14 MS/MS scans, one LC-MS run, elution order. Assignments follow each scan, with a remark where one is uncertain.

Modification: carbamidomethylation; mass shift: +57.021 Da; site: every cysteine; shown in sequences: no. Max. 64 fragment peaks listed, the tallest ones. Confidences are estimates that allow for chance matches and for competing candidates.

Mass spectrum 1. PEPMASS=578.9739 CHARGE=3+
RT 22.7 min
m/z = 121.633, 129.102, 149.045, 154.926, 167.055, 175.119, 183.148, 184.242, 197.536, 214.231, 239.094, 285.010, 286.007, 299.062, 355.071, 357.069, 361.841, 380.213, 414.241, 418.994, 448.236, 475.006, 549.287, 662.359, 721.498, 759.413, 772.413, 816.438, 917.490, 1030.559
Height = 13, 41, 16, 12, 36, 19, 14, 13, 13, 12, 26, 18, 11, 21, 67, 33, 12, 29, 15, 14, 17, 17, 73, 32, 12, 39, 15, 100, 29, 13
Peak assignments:
mz,ion
175.119,y(1)
380.213,y(6)(2+)
448.236,y(3)
549.287,y(4)
662.359,y(5)
759.413,y(6)
816.438,y(7)
917.490,y(8)
1030.559,y(9)
Top hit: KPM(ox)KGM(ox)LTGPITCLR
Certainty: near certain, 99%
Theoretical neutral mass: 1733.8991 Da
Mass error: +0.5 ppm
Explained intensity: 45%
Bond coverage: 8 of 14
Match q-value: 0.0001
Neutral mass: 1733.900 Da

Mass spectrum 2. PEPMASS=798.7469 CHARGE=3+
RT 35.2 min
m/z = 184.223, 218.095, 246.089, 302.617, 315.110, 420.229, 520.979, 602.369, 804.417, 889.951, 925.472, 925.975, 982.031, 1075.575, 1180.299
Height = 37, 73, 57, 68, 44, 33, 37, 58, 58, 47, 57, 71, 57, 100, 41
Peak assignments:
mz,ion
218.095,a(2)
246.089,b(2)
315.110,b(3)-H2O
602.369,y(5)
804.417,y(7)
889.951,y(16)(2+)
925.472,y(17)(2+)
925.975,y(17)(2+) 13C
982.031,y(18)(2+)
Top hit: NMSVIAHVDHGKSTLSDSLVQR
Certainty: very likely, 90%
Theoretical neutral mass: 2393.2121 Da
Mass error: +2.8 ppm
Explained intensity: 62%
Bond coverage: 6 of 21
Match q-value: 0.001
Neutral mass: 2393.219 Da

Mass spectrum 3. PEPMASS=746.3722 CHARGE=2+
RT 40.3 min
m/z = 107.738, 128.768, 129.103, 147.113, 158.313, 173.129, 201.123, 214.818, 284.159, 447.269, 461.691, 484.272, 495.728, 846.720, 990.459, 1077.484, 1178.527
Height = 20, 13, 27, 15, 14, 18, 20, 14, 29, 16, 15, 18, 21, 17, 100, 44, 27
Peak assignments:
mz,ion
129.103,y(1)-H2O
147.113,y(1)
173.129,a(2)
201.123,b(2)
484.272,b(5)-H2O
495.728,y(9)(2+)
990.459,y(9)
1077.484,y(10)
1178.527,y(11)
Top hit: LSLTSPACTEVGEK
Certainty: very likely, 90%
Theoretical neutral mass: 1490.7287 Da
Mass error: +0.8 ppm
Explained intensity: 68%
Bond coverage: 5 of 13
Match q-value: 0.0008
Neutral mass: 1490.730 Da

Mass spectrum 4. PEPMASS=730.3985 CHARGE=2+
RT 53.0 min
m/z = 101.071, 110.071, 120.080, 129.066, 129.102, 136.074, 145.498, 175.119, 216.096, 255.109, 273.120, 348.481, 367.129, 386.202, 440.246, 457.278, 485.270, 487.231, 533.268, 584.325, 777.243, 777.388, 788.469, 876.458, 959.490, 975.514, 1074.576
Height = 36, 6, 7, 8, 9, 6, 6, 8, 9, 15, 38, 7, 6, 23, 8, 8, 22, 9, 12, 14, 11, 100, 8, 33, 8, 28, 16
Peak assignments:
mz,ion
101.071,immonium Q
120.080,immonium F
129.102,y(1)-H2O
216.096,internal SQ
255.109,b(3)-H2O
273.120,b(3)
386.202,b(4)
457.278,a(5)
485.270,b(5)
487.231,internal PFNQ
533.268,y(5)
777.388,y(7)
876.458,y(8)
975.514,y(9)
1074.576,y(10)
Top hit: GSQLVVVPFNQGSK
Certainty: very likely, 90%
Theoretical neutral mass: 1458.7831 Da
Mass error: -0.4 ppm
Explained intensity: 79%
Bond coverage: 6 of 13
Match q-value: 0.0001
Neutral mass: 1458.782 Da

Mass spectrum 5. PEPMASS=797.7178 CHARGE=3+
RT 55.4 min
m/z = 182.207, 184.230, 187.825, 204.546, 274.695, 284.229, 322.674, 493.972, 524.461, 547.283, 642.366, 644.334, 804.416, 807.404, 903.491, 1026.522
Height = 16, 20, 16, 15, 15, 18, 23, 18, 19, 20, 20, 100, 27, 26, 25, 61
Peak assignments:
mz,ion
322.674,y(6)(2+)
547.283,y(5)
644.334,y(6)
804.416,b(7)
807.404,y(7)
903.491,b(8)
Top hit: KDLYGNIVMSGGTTM(ox)YPGISDR
Certainty: long shot, 35%
Competing matches: KDLYGNIVM(ox)SGGTTMYPGISDR [long shot, 20%]
The fragments leave the site open.
Neutral mass: 2390.132 Da

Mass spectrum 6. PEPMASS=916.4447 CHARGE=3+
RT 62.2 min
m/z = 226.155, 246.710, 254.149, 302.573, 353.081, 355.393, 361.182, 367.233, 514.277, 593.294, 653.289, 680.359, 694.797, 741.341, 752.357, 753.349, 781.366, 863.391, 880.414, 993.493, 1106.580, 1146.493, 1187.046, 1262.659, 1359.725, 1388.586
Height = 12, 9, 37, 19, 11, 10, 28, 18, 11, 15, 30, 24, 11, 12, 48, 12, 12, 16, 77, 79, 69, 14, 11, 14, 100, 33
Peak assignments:
mz,ion
254.149,internal PGV
361.182,y(3)
367.233,internal PGVL
593.294,b(5)
653.289,y(5)
680.359,y(12)(2+)
694.797,b(12)(2+)
752.357,y(6)
781.366,b(7)
863.391,y(7)-NH3
880.414,y(7)
993.493,y(8)
1106.580,y(9)
1146.493,b(10)
1262.659,y(11)
1359.725,y(12)
1388.586,b(12)
Top hit: KSETFSTYSDNQPGVLIQVYEGER
Certainty: very likely, 90%
Theoretical neutral mass: 2746.3086 Da
Mass error: +1.3 ppm
Explained intensity: 85%
Bond coverage: 11 of 23
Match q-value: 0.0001
Neutral mass: 2746.312 Da

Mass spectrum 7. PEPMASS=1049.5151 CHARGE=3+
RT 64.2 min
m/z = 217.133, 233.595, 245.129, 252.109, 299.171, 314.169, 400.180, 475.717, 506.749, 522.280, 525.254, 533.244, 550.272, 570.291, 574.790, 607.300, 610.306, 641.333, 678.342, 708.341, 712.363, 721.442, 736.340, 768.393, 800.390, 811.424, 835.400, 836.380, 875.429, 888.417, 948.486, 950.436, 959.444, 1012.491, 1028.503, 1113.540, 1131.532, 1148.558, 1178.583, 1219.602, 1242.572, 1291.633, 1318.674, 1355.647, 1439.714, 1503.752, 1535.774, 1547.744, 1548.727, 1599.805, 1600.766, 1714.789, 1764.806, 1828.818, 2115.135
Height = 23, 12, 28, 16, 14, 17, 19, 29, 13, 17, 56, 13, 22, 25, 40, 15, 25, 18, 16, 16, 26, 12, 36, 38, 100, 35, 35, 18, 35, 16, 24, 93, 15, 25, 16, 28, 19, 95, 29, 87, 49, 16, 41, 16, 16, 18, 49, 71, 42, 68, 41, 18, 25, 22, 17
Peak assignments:
mz,ion
217.133,internal PF-CO
245.129,internal PF
252.109,internal NH
299.171,b(3)
314.169,internal VDV
400.180,internal AVND
475.717,b(9)(2+)
506.749,y(8)(2+)
522.280,a(5)
525.254,b(10)(2+)
533.244,b(5)-NH3
550.272,b(5)
570.291,y(4)
574.790,b(11)(2+)
607.300,b(6)
610.306,b(12)(2+)
641.333,y(5)
678.342,y(11)(2+)
708.341,b(14)-NH3(2+)
712.363,y(6)
736.340,b(7)
768.393,y(13)-CH4SO(2+)
800.390,y(13)(2+)
835.400,b(8)
875.429,y(7)
948.486,y(8)-CH4SO
950.436,b(9)
1012.491,y(8)
1113.540,y(9)
1131.532,b(11)-NH3
1148.558,b(11)
1178.583,y(10)-CH4SO
1219.602,b(12)
1242.572,y(10)
1318.674,b(13)
1355.647,y(11)
1547.744,b(15)
1599.805,y(13)
1714.789,y(14)
Top hit: NAINHGEVDVVAVNDPFIETHYAAYM(ox)LK
Certainty: near certain, 99%
Theoretical neutral mass: 3145.5179 Da
Mass error: +1.8 ppm
Explained intensity: 78%
Bond coverage: 20 of 27
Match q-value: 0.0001
Neutral mass: 3145.523 Da

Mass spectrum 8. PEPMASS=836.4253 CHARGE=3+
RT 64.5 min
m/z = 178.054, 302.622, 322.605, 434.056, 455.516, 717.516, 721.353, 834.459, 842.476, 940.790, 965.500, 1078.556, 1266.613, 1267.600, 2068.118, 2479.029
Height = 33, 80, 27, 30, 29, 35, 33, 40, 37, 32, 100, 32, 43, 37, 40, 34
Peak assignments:
mz,ion
721.353,y(12)(2+)
834.459,y(7)
965.500,y(8)
1266.613,b(11)
Top hit: ILQHMVDTQAEYIMELTDKTK
Certainty: toss-up, 60%
Neutral mass: 2506.254 Da

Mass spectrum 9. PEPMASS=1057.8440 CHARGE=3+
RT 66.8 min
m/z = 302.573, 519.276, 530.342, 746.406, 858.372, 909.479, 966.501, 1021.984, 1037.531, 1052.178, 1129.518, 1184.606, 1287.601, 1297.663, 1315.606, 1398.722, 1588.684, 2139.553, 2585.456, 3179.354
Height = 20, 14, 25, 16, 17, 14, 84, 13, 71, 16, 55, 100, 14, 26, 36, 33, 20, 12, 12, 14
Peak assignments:
mz,ion
519.276,y(9)(2+)
530.342,y(4)
746.406,y(6)
858.372,b(7)
909.479,y(7)
966.501,y(8)
1021.984,y(18)(2+)
1037.531,y(9)
1052.178,precursor-NH3(3+)
1129.518,b(10)
1184.606,y(10)
1287.601,a(11)
1297.663,y(11)
1315.606,b(11)
1398.722,y(12)
1588.684,b(14)
Top hit: SREPECVSLAWSADGQTLFAGYTDNKIR
Certainty: very likely, 90%
Theoretical neutral mass: 3170.5091 Da
Mass error: +0.3 ppm
Explained intensity: 90%
Bond coverage: 12 of 27
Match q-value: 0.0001
Neutral mass: 3170.510 Da

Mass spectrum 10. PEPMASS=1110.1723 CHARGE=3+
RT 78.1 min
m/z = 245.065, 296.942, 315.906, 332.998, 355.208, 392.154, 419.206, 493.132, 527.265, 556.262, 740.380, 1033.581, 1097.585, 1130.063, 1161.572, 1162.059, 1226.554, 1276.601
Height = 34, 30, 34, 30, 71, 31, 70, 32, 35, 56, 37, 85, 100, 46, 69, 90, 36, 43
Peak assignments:
mz,ion
355.208,y(3)-CH4SO
419.206,y(3)
556.262,y(4)
740.380,y(6)
1033.581,y(9)-CH4SO
1097.585,y(9)
1161.572,y(20)(2+)
1276.601,y(22)(2+)
Top hit: M(ox)AGTEDGVTEPQATFSSCFAQPFLALHPM(ox)R
Certainty: toss-up, 60%
Neutral mass: 3327.495 Da

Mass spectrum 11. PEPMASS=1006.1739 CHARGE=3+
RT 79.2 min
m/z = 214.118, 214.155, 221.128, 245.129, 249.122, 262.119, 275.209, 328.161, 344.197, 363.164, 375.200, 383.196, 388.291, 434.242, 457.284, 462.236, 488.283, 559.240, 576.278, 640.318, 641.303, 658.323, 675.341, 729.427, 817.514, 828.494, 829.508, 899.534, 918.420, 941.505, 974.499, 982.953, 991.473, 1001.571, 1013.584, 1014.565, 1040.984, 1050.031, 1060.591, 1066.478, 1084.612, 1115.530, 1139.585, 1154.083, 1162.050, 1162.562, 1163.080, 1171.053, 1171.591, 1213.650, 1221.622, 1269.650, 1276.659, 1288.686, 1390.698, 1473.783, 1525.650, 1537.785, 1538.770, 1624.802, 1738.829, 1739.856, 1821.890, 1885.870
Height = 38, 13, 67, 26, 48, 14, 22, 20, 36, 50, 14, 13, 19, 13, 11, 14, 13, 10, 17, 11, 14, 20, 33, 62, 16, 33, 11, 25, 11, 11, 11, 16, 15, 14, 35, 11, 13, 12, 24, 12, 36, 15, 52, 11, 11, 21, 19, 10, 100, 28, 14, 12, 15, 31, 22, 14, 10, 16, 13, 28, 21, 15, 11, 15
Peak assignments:
mz,ion
214.118,internal NV
221.128,a(2)
245.129,internal PF
249.122,b(2)
262.119,internal FN
275.209,y(2)
328.161,internal NVN
344.197,internal VPF
363.164,b(3)
388.291,y(3)
462.236,b(4)
559.240,b(5)-NH3
576.278,b(5)
658.323,b(6)-NH3
675.341,b(6)
817.514,y(7)
991.473,y(17)-NH3(2+)
1060.591,y(9)
1139.585,y(20)-CH4SO(2+)
1162.562,y(20)-H2O(2+)
1163.080,y(20)-NH3(2+)
1171.591,y(20)(2+)
1269.650,y(22)-NH3(2+)
1276.659,y(11)
1390.698,y(12)
1537.785,y(13)
1624.802,y(14)
1738.829,y(15)
1821.890,y(16)-CH4SO
1885.870,y(16)
Top hit: TFNVNVPFVLM(ox)NSFNTDQDTQSIIKK
Certainty: near certain, 99%
Theoretical neutral mass: 3015.5012 Da
Mass error: -0.4 ppm
Explained intensity: 58%
Bond coverage: 15 of 25
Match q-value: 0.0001
Neutral mass: 3015.500 Da

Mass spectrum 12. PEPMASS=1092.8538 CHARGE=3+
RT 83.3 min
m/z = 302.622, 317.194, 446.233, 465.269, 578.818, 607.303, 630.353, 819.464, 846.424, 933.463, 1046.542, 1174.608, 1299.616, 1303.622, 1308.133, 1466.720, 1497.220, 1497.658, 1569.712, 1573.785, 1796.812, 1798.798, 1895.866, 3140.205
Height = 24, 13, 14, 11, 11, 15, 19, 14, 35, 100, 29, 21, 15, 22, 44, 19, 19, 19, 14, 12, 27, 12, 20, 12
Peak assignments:
mz,ion
317.194,y(3)
446.233,y(4)
607.303,internal PLCVH
630.353,y(6)
846.424,y(8)
933.463,y(9)
1046.542,y(10)
1174.608,y(11)
1299.616,y(23)-NH3(2+)
1303.622,y(12)
1308.133,y(23)(2+)
1466.720,y(13)
1796.812,y(16)
1895.866,y(17)
Top hit: ANVDDFPLCVHLVSNEYEQLSSEALEAAR
Certainty: very likely, 90%
Theoretical neutral mass: 3275.5405 Da
Mass error: -0.3 ppm
Explained intensity: 72%
Bond coverage: 12 of 28
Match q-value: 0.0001
Neutral mass: 3275.540 Da

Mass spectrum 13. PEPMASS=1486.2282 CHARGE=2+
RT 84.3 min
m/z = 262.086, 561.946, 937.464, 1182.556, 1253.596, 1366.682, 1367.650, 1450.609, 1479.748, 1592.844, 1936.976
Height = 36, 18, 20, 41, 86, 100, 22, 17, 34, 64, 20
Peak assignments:
mz,ion
262.086,b(2)
937.464,y(9)
1182.556,y(12)
1253.596,y(13)
1366.682,y(14)
1479.748,y(15)
1592.844,y(16)
1936.976,y(19)
Top hit: NM(ox)ITGTSQADCAILIIASGTGEFEAGISK
Certainty: very likely, 90%
Theoretical neutral mass: 2970.4314 Da
Mass error: +3.5 ppm
Explained intensity: 88%
Bond coverage: 8 of 28
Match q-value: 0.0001
Neutral mass: 2970.442 Da

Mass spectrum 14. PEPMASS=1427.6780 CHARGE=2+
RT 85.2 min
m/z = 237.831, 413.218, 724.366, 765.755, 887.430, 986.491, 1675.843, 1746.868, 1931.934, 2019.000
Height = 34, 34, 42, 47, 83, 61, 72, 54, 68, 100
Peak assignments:
mz,ion
724.366,y(6)
887.430,y(7)
986.491,y(8)
1675.843,y(15)
2019.000,y(20)
Top hit: WM(ox)M(ox)GNLASGGAAGATSLLFVYSLDYAR
Certainty: toss-up, 60%
Neutral mass: 2853.341 Da

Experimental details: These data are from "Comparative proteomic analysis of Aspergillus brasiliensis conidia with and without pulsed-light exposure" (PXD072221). Material from Aspergillus brasiliensis CBS 101740 was analysed. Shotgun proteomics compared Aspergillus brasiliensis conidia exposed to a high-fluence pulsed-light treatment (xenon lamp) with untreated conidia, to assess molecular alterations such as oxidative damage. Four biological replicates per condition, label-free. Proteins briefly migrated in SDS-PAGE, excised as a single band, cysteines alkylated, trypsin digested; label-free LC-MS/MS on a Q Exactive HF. The sample: strain: CBS 101740; material: conidia; treatment: untreated control; dose: 0 J/cm2. Proteolysis was carried out with trypsin. Instrument | Q Exactive HF.